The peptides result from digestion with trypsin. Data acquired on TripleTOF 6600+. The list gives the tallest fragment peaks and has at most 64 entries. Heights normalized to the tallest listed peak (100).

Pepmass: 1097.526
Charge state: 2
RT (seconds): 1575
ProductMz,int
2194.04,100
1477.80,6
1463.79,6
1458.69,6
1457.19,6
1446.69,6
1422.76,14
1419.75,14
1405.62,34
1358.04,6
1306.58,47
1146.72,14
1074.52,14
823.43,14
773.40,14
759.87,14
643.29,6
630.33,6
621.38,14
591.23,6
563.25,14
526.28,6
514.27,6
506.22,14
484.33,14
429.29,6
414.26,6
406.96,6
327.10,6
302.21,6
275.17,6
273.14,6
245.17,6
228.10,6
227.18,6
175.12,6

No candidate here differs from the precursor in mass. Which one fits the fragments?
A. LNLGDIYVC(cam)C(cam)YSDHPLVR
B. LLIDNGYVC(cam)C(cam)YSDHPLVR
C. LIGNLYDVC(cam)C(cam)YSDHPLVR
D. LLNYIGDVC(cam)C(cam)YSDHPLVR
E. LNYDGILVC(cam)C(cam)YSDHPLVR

(E)
Count the b and y ions that match: 6 for A, 7 for B, 7 for C, 7 for D and 9 for E.

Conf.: high, 99%
Assigned peaks:
p: 2194.04
y10: 1306.58
y11: 1405.62
y4: 484.33
b4: 506.22
b5: 563.25
y5: 621.38
y12++: 759.87
y7: 823.43
y1: 175.12